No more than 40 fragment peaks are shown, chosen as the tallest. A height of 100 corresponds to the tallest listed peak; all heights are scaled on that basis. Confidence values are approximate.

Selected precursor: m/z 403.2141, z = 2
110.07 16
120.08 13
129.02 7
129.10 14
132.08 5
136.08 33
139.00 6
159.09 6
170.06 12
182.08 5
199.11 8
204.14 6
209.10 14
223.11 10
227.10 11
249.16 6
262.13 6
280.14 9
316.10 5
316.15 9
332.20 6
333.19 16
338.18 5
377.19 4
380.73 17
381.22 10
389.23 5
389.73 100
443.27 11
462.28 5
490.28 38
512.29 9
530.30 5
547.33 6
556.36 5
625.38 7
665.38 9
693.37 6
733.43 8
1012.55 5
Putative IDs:
#1 HAAPLPEA: 95%
Molecular formula: C36H56N10O11
Theoretical neutral mass: 804.4130 Da
Precursor error: +0.8 ppm
Share of listed intensity explained: 21%
Observed mass: 804.414 Da
Residues the ladder does not order: H1-A2, P6-A8
Peak annotations: 110.07: H immonium, 209.10: b2, 262.13: b3-H2O, 280.14: b3, 316.15: y3, 377.19: b4, 462.28: a5, 490.28: b5

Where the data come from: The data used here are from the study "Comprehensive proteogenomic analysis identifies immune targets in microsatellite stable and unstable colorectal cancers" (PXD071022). The sample material stems from Homo sapiens. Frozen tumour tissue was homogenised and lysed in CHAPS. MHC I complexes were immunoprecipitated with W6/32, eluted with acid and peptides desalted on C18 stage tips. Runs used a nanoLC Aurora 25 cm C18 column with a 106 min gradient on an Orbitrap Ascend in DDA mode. The experiment did not involve protease digestion of the sample. Run on Orbitrap Ascend.